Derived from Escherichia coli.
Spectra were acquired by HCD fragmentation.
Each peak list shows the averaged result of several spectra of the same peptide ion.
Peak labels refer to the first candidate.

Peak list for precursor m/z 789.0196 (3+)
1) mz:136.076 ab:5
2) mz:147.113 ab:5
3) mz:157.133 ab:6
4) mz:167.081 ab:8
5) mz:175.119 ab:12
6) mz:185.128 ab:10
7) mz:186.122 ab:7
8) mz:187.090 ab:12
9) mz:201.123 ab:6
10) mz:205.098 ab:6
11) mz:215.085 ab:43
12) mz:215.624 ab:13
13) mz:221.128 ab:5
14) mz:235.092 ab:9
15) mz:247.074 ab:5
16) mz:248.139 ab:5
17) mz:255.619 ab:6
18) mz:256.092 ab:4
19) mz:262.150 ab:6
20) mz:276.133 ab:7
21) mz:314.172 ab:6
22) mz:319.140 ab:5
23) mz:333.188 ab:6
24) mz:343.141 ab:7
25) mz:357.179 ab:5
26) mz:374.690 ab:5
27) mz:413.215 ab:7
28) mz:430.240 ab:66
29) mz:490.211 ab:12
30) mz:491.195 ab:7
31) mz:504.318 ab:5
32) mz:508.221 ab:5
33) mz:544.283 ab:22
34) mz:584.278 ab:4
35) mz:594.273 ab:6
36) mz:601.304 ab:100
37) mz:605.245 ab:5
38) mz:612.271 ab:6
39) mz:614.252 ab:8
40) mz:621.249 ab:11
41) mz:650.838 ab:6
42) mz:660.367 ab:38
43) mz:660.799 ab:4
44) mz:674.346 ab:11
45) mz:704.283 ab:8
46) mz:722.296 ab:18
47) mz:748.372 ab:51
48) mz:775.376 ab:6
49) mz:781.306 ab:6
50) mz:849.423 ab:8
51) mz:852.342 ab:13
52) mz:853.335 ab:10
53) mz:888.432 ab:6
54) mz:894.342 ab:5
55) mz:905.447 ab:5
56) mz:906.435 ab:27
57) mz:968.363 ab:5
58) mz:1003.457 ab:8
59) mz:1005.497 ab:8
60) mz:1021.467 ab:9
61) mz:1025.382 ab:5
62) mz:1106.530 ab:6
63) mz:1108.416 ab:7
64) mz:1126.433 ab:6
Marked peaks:
y1 175.119
FG internal 205.098
y4++ 215.624
QF-CO internal 248.139
y2 262.150
QF internal 276.133
FGN internal 319.140
y3 333.188
y7++ 374.690
y4-NH3 413.215
y4 430.240
QFMT internal 508.221
y5 544.283
y6-NH3 584.278
y6 601.304
y7 748.372
y8 849.423
y9-H2O 888.432
y9 906.435
y10-H2O 1003.457
y10 1021.467
Peptide call: VAEKMMQFMTM(ox)DGTFGNPASR (30%) or VAEKMMQFM(ox)TMDGTFGNPASR (30%) or VAEKMM(ox)QFMTMDGTFGNPASR (20%) or VAEKM(ox)MQFMTMDGTFGNPASR (20%)
Localization is not certain.
From protein: Cysteine desulfurase IscS (iscS, P0A6B7) | Residues: 19-39 | Protein's organism: Escherichia coli